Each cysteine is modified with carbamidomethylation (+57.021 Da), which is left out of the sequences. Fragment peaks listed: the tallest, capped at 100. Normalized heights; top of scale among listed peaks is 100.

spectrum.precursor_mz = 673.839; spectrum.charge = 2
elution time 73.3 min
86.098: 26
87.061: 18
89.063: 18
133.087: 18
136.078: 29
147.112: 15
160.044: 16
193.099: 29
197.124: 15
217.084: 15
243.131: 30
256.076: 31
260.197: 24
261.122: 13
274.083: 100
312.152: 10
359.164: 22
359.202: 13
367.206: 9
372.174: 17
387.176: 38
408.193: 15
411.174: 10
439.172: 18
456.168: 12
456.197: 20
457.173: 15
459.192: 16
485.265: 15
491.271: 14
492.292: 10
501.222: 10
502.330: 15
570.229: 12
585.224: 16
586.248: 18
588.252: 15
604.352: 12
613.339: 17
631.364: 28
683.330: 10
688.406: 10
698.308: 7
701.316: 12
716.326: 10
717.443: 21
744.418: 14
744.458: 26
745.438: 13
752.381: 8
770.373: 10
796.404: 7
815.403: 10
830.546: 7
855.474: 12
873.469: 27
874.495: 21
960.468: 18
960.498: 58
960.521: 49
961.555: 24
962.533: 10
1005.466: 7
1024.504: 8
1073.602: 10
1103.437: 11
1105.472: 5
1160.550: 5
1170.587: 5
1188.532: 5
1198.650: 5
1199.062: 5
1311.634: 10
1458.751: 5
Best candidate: (+27.99)-MNLSEIEELIK
Probability correct: 90%
Other candidates: none found
Molecular formula: C58H99N13O21S | Theoretical neutral mass: 1345.6799 Da | Matched intensity: 39% | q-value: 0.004
Interpreted peaks: 86.10 (L/I immonium) | 147.11 (y1) | 160.04 (b1) | 256.08 (b2-H2O) | 260.20 (y2) | 274.08 (b2) | 372.17 (internal-EIE) | 387.18 (b3) | 456.20 (b4-H2O) | 457.17 (b4-NH3) | 501.22 (internal-EIEE) | 502.33 (y4) | 585.22 (b5-H2O) | 631.36 (y5) | 698.31 (b6-H2O) | 716.33 (b6) | 744.46 (y6) | 855.47 (y7-H2O) | 960.52 (y8) | 1073.60 (y9)

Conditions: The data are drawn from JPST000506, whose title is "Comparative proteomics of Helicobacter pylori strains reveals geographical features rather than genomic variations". Peptides were produced with trypsin as the protease.